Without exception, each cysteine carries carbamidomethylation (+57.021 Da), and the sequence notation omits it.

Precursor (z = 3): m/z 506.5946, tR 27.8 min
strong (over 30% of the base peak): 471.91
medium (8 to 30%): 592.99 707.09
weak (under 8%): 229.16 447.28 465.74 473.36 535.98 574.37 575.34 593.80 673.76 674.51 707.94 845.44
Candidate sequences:
#1 TLLDETGDVGAAVEK	high, 90%
Elemental formula: C64H108N16O26
Calculated mass: 1516.7621 Da
Error: -0.1 ppm
Backbone bonds with an ion: 1 of 14
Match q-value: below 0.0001
Protein match: D-3-phosphoglycerate dehydrogenase (B2M23_00270, A0AAC9W1P4)
Location: 111-125
Organism: Eubacterium limosum
Neutral mass: 1516.762 Da
Fragment annotation:
| m/z | ion |
|---|---|
| 574.37 | y(6) |
| 575.34 | y(6) 13C |

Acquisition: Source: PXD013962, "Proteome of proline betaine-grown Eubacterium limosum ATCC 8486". Species sampled: Eubacterium limosum. Conditions of this sample: strain: ATCC 8486; material: cells; medium: defined medium with 50 mM proline betaine; treatment: growth substrate proline betaine. Digestion of the proteins employed trypsin. The peptides were measured on Orbitrap Fusion. The fragment scans are low resolution (about ±0.5 m/z).